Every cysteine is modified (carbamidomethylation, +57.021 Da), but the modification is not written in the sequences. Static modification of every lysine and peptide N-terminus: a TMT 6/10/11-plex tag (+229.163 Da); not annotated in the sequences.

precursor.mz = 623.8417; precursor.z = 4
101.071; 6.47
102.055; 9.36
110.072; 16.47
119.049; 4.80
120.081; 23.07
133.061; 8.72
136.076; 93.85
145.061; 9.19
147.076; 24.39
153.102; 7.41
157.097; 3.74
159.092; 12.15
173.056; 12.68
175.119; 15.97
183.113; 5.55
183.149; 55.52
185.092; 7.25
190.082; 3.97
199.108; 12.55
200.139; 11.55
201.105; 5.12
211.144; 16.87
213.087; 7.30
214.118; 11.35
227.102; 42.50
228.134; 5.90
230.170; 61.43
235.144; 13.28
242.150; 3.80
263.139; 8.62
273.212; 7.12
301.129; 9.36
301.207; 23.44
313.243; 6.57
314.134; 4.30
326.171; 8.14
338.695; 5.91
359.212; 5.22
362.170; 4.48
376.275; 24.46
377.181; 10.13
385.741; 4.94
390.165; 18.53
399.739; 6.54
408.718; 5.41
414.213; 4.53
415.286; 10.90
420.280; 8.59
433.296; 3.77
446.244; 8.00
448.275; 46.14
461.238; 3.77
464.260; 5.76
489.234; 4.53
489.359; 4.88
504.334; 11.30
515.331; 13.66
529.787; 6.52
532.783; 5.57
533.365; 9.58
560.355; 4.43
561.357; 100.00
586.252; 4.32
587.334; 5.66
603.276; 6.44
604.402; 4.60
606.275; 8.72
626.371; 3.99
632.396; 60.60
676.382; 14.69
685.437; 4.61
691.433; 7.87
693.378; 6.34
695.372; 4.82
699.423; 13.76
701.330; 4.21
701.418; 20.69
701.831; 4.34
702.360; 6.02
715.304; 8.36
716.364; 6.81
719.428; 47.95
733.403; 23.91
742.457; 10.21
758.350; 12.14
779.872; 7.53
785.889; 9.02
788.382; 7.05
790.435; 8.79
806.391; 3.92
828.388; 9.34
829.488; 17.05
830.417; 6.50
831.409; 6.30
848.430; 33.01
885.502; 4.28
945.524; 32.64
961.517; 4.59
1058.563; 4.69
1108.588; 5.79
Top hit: AFLASPEYVNLPIN[Deamidated]GN[Deamidated]GKQ, probability 98%
Mods: deamidation on N14 and deamidation on N16
Formula: C108[13C]8H180N24[15N]2O34
Calculated monoisotopic mass: 2491.3364 Da
Error: +0.5 ppm
Intensity explained: 73%
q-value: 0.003
Species: Homo sapiens
What each peak is: 101.071 is immonium Q; 102.055 is immonium E; 120.081 is immonium F; 136.076 is immonium Y; 145.061 is internal N[Deamidated]G-CO; 147.076 is y1; 157.097 is internal SP-CO; 173.056 is internal N[Deamidated]G; 183.149 is internal LP-CO; 185.092 is internal SP; 199.108 is internal PE-CO; 200.139 is internal NL-CO; 211.144 is internal LP; 214.118 is internal VN; 227.102 is internal PE; 228.134 is internal NL; 230.170 is tag ion; 235.144 is internal YV-CO; 263.139 is internal YV; 273.212 is a1; 301.207 is b1; 314.134 is internal SPE; 326.171 is internal PIN[Deamidated]; 338.695 is y4²⁺; 377.181 is internal YVN; 390.165 is internal PEY; 415.286 is internal GK; 420.280 is a2; 448.275 is b2; 489.234 is internal PEYV; 504.334 is y2; 529.787 is y8²⁺; 533.365 is a3; 561.357 is b3; 587.334 is internal GN[Deamidated]GK; 603.276 is internal PEYVN; 604.402 is a4; 632.396 is b4; 676.382 is y4; 691.433 is a5; 701.418 is b5-H2O; 716.364 is internal PEYVNL; 719.428 is b5; 733.403 is y5; 830.417 is y13-NH3²⁺; 831.409 is y6-NH3; 848.430 is y6; 945.524 is b7; 961.517 is y7; 1058.563 is y8; 1108.588 is b8

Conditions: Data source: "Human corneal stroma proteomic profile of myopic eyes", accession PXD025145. Organism: Homo sapiens. Protease for the digest: trypsin. Acquired on Q Exactive with HCD.